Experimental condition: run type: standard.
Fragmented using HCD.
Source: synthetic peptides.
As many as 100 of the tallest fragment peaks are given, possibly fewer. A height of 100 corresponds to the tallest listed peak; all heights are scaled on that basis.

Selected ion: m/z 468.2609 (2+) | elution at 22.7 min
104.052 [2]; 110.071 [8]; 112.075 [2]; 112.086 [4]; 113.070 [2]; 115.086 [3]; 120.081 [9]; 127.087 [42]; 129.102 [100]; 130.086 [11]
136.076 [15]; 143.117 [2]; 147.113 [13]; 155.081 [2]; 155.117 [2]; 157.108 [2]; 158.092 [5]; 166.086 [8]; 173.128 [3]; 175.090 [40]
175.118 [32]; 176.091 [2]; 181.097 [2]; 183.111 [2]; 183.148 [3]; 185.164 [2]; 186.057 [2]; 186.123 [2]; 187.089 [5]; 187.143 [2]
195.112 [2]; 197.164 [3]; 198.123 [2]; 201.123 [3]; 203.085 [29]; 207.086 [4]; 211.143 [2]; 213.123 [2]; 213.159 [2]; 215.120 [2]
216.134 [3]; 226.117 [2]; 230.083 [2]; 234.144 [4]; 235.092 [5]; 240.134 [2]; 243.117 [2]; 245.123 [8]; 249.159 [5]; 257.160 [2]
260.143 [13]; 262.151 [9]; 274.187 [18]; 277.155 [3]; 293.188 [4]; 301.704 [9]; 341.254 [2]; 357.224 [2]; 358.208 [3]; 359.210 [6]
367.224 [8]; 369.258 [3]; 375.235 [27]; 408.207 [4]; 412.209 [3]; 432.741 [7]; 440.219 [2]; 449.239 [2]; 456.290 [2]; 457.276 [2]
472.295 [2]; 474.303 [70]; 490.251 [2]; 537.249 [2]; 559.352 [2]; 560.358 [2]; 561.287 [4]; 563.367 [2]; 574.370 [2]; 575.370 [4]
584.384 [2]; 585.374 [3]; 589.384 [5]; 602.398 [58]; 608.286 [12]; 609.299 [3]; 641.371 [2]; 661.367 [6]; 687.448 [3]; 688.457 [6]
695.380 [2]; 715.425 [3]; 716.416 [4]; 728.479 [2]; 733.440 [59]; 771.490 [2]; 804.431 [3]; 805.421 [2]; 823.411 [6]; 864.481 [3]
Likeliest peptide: AMMKVISR
Certainty: secure
Modified residues: none; Elemental formula: C39H74N12O10S2; Calculated monoisotopic mass: 934.5092 Da; Share of listed intensity explained: 54%; Backbone bonds with an ion: 7 of 7
Identified fragments: 104.052 (imm. M); 112.086 (imm. R-NH3); 157.108 (y1-H2O); 158.092 (y1-NH3); 173.128 (int(IS-CO)); 175.090 (a2); 175.118 (y1); 183.111 (int(IS-H2O)); 185.164 (int(VI-CO)); 201.123 (int(IS)); 203.085 (b2); 213.159 (int(VI)); 245.123 (y2-NH3); 260.143 (int(MK)); 262.151 (y2); 293.188 (y5-NH3++); 301.704 (y5++); 341.254 (int(KVI)); 357.224 (y3-H2O); 358.208 (y3-NH3); 359.210 (int(MKV)); 367.224 (y6++); 375.235 (y3); 432.741 (y7++); 456.290 (y4-H2O); 457.276 (y4-NH3); 472.295 (int(MKVI)); 474.303 (y4); 490.251 (int(MMKV)); 561.287 (b5); 584.384 (y5-H2O); 585.374 (y5-NH3); 602.398 (y5); 715.425 (y6-H2O); 716.416 (y6-NH3); 733.440 (y6); 864.481 (y7)